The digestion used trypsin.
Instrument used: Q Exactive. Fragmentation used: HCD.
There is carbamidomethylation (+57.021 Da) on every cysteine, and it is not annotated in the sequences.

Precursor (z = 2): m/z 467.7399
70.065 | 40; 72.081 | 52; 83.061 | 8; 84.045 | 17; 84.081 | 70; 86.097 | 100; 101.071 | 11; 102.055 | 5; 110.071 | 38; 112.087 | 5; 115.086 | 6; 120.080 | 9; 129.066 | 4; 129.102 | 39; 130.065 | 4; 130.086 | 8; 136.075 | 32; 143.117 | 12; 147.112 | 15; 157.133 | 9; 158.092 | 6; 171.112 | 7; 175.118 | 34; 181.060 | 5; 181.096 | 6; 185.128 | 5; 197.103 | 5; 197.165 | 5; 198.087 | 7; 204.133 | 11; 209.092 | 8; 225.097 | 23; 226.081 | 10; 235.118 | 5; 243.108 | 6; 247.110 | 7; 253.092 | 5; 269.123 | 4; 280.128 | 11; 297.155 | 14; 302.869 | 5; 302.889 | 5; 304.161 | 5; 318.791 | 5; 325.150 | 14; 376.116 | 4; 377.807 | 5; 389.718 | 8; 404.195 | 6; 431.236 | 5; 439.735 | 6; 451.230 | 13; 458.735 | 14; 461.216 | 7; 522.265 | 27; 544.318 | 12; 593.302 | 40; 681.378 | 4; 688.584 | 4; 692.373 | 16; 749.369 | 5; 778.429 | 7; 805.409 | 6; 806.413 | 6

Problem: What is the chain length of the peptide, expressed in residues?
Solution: Residue count: 8.

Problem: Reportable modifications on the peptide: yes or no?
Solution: No modifications to list.

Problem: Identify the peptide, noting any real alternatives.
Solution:
  QNVAAFER [firm, 99%]

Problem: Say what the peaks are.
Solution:
175.118,y_1+ +R
304.161,y_2+ +E
451.230,y_3+ +F
522.265,y_4+ +A
593.302,y_5+ +A
297.155,y_5++
692.373,y_6+ +V
806.413,y_7+ +N
243.108,b_2+ +QN
158.092,y_1-NH3+
225.097,b_2-H2O+
226.081,b_2-NH3+
325.150,b_3-NH3+
101.071,a_1+
458.735,prec-H2O++
72.081,imm. V
84.045,imm. E-H2O
102.055,imm. E
112.087,imm. R-NH3
120.080,imm. F

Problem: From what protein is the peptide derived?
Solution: Coenzyme Q-binding protein COQ10 homolog B, mitochondrial (Coq10a, E9Q3H6), residues 228 to 235.